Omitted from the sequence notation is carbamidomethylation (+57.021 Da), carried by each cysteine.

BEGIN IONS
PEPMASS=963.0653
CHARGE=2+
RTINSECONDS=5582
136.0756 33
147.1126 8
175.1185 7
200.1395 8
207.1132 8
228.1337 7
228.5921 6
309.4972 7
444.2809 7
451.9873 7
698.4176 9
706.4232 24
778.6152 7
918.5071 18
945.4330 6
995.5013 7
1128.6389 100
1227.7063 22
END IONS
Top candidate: KIQSQLVPIPDAYLALR [0.90]
Modifications: none
Calculated mass: 1924.1146 Da
Error: +0.8 ppm
Explained intensity: 73%
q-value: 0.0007
Order not shown by the fragments: K1-L6, P8-I9, P10-D11, A12-L16
Peak labels:
  136.08 immonium Y
  175.12 y1
  698.42 b6
  706.42 y6
  918.51 y8
  1128.64 y10
  1227.71 y11

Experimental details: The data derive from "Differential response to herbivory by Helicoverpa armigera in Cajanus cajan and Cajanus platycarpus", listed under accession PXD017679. Sample from Cajanus cajan. Conditions of this sample: material: leaf. Proteolytic enzyme: trypsin. The measurements were made on Q Exactive HF.